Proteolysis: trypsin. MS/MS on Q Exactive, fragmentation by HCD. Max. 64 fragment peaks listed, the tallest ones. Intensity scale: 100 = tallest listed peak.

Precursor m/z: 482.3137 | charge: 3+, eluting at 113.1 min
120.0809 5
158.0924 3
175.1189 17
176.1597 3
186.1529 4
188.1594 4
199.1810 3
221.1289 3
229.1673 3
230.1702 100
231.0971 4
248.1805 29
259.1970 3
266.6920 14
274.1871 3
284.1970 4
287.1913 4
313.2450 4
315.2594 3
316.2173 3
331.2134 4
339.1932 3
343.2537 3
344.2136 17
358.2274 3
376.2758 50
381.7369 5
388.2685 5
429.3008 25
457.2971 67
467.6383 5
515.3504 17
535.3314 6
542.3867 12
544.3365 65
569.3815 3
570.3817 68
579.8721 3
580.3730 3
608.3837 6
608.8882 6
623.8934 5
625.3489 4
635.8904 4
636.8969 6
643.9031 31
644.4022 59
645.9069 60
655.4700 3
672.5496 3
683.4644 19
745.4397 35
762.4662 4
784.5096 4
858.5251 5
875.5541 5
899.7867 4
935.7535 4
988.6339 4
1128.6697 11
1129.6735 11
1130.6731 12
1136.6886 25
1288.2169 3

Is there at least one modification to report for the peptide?
Yes, namely a TMT 6/10/11-plex tag on the N-terminus and a TMT 6/10/11-plex tag on K9.

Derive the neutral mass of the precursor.
That works out to 1443.919 Da: (m/z − 1.00728) × 3.

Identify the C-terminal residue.
That is lysine (K).

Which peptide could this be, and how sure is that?
[TMT6plex]-GGILITERK[TMT6plex] (99%)

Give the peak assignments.
y1: 376.2758
y2^2+: 266.6920
y3^2+: 331.2134
y4: 762.4662
y4^2+: 381.7369
y5: 875.5541
y6: 988.6339
y8^2+: 579.8721
b1: 287.1913
b2: 344.2136
b3: 457.2971
b4: 570.3817
b5: 683.4644
b6: 784.5096
b8^2+: 535.3314
y2-NH3: 515.3504
y4-NH3: 745.4397
y5-NH3: 858.5251
a1: 259.1970
a2: 316.2173
a3: 429.3008
a4: 542.3867
a5: 655.4700
internal-TE: 231.0971
internal-GIL: 284.1970
cleaved tag: 230.1702
y8^2+ iso1: 580.3730